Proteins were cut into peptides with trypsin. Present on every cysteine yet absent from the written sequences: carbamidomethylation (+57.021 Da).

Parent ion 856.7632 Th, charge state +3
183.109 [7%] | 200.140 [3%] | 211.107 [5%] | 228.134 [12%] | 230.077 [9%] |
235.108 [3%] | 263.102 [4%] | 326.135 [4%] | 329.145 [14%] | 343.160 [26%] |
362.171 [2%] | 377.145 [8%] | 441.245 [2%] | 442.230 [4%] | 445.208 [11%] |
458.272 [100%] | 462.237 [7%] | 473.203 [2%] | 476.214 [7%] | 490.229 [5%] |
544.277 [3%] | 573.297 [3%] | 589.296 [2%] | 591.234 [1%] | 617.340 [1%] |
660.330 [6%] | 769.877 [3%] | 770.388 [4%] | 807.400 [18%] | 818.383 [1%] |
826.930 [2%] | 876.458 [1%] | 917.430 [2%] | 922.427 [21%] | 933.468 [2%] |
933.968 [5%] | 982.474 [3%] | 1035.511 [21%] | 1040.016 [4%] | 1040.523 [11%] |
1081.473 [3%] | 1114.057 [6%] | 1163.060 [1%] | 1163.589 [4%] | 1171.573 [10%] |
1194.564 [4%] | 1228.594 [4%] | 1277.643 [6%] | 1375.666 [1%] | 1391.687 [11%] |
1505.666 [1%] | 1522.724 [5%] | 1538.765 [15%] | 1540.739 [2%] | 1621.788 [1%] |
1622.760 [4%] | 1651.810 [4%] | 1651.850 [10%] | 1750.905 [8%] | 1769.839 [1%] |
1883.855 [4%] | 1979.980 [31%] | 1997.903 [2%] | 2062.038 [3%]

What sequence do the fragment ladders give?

From precursor m/z 856.7632 and charge 3+, the neutral mass comes to 2567.268 Da.

Reading from the C-terminal end, the y series starts at water plus a proton (19.018):
y 458.272: +439.254 = a gap, left open
y 573.297: +115.025 = D
y 660.330: +87.033 = S
y 807.400: +147.070 = F
y 922.427: +115.027 = D
y 1035.511: +113.084 = L/I
y 1163.589: +128.078 = K
y 1277.643: +114.054 = N
y 1391.687: +114.044 = N
y 1538.765: +147.078 = F
y 1651.850: +113.085 = L/I
y 1750.905: +99.055 = V
y 1979.980: +229.075 = maybe D + N; order not shown
Last y -> MH+ (whole peptide): 588.30 = a gap, left open

b series read N-terminus first; origin at a proton (1.007):
b2 228.134: +227.127 = maybe A + R, or L/I + N, or Q + V; order not shown
b3 343.160: +115.026 = D
b4 490.229: +147.069 = F
b5 589.296: +99.067 = V
b 917.430: +328.134 = a gap, left open

Putting the steps together: [227.127 Da]DFV[229.075 Da]VLFNNKLDFSD[439.254 Da]. This is not a full sequence. L stands for leucine or isoleucine, which have the same mass.

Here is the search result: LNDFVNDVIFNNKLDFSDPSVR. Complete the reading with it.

227.127: LN, 227.127 by calculation
229.075: ND, 229.070 by calculation
439.254: PSVR, 439.254 by calculation
Total: 2567.266 Da calculated, 2567.268 Da from the precursor.

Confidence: 0.99
Interpreted peaks: 458.272 [y4], 573.297 [y5], 660.330 [y6], 807.400 [y7], 922.427 [y8], 1035.511 [y9], 1163.589 [y10], 1277.643 [y11], 1391.687 [y12], 1538.765 [y13], 769.877 [y13²⁺], 1651.850 [y14], 1750.905 [y15], 933.468 [y16²⁺], 1979.980 [y17], 1040.016 [y18²⁺], 228.134 [b2], 343.160 [b3], 490.229 [b4], 589.296 [b5], 917.430 [b8], 441.245 [y4-NH3], 2062.038 [y18-NH3], 211.107 [b2-NH3], 326.135 [b3-NH3], 473.203 [b4-NH3], 200.140 [a2], 462.237 [a4], 230.077 [internal ND], 235.108 [internal FS], 263.102 [internal DF], 329.145 [internal VND], 362.171 [internal DFV], 377.145 [internal NDF], 442.230 [internal NDVI], 476.214 [internal NDFV]